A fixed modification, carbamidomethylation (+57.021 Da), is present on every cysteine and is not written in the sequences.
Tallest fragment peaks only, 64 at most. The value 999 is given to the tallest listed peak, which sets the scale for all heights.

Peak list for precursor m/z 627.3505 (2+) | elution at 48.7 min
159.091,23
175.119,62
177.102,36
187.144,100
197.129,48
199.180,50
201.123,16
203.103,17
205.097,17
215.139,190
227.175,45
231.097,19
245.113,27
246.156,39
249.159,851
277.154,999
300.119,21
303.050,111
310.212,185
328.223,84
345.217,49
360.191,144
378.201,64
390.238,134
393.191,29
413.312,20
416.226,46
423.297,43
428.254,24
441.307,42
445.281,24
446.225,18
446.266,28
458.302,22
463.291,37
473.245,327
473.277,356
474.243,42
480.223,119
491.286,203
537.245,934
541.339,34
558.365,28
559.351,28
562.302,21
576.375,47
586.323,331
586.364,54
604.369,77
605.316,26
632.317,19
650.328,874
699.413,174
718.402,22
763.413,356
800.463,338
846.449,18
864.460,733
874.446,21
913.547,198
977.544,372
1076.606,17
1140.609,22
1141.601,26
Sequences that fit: {"LYITILGSM[Oxidation]AR": "99%"}
Modifications: oxidation on M9 | Error: +1.2 ppm | Share of listed intensity explained: 88% | Order not fixed by the main ion series: none
Peak labels: 277.154 (b2), 537.245 (y5), 650.328 (y6), 249.159 (a2), 864.460 (y8), 977.544 (y9), 473.277 (b4-H2O), 763.413 (y7), 800.463 (y8-CH4SO), 473.245 (y5-CH4SO), 491.286 (b4), 913.547 (y9-CH4SO), 215.139 (internal IT), 310.212 (internal ITI-H2O), 699.413 (y7-CH4SO), 360.191 (internal YIT-H2O), 390.238 (b3), 480.223 (y4), 187.144 (internal IT-CO), 328.223 (internal ITI), 604.369 (b5), 378.201 (internal YIT), 175.119 (y1), 586.364 (b5-H2O), 199.180 (internal IL-CO), 197.129 (internal IT-H2O), 576.375 (a5), 416.226 (y4-CH4SO), 227.175 (internal IL), 441.307 (internal ITIL), 246.156 (y2), 463.291 (a4), 393.191 (y3), 1140.609 (y10), 632.317 (y6-H2O), 846.449 (y8-H2O), 1076.606 (y10-CH4SO)

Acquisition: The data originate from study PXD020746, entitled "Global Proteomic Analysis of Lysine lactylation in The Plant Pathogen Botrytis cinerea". Proteome-wide survey of lysine lactylation in the necrotrophic plant pathogen Botrytis cinerea. Mycelial proteins from a pooled set of cultures were digested, lactylated peptides were enriched with a pan anti-lactyllysine antibody and identified by LC-MS/MS; there is no comparison between conditions. Conditions of this sample: organism: Botrytis cinerea; strain: B05.10; material: mycelium; genotype: wild type; medium: YEPD; extract: anti-lactyllysine enriched tryptic peptides. Proteolytic enzyme: trypsin. Instrument: Q Exactive HF; fragmentation: HCD.